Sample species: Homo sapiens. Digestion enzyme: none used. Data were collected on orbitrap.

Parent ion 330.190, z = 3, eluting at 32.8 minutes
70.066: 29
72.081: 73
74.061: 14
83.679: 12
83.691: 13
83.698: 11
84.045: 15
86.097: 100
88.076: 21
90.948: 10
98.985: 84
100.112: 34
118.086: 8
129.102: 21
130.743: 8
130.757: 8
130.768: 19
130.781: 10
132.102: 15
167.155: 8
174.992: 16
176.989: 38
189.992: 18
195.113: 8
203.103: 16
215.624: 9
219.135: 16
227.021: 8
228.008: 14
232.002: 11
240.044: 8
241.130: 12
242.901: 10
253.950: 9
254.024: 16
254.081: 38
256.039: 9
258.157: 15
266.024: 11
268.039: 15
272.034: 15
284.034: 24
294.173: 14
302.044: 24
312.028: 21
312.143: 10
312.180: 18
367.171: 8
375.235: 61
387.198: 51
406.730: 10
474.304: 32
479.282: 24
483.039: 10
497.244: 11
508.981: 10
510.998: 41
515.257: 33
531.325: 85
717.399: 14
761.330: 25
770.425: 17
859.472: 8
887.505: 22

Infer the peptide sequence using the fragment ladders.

The uncharged mass of the precursor at m/z 330.190 (3+) is 987.548 Da.

In the y series, reading runs from the C-terminus and begins at water plus a proton (19.018):
y1 132.102: +113.084 = L/I
y2 219.135: +87.033 = S
y3 375.235: +156.100 = R
y4 474.304: +99.069 = V
y5 531.325: +57.021 = G
y? 887.505: +356.180 = residues left unassigned
Intact peptide (MH+) less the final y ion: 101.05 = T

Stepping through the b ions from the N-terminus, beginning from a proton (1.007):
b2 258.157: +257.150 = a gap consistent with E + K, or R + T
b3 387.198: +129.041 = E
b? 515.257: +128.059 = a gap consistent with Q, or A + G
b? 770.425: +255.168 = a gap consistent with R + V
Delta mass, final b ion to full peptide (MH+ minus water): 200.12 = a gap consistent with L/I + S, or T + V

The complement of y 887.505 lies 156.10 from b 258.157: R
The complement of y 531.325 lies 71.04 from b 387.198: A

Match = TREAGVRSL, mass (calc.) = 987.546 Da. The masses do not tell L from I, so that choice is not read from the ladders.

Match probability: 0.99
Peak assignments: 72.08: imm. V, 74.06: a(1), 84.05: imm. E-H2O, 86.10: imm. L/I, 132.10: y(1), 219.14: y(2), 241.13: b(2)-NH3, 258.16: b(2), 375.24: y(3), 387.20: b(3), 474.30: y(4), 497.24: b(5)-H2O, 515.26: b(5), 531.33: y(5), 770.43: b(7), 887.51: y(8)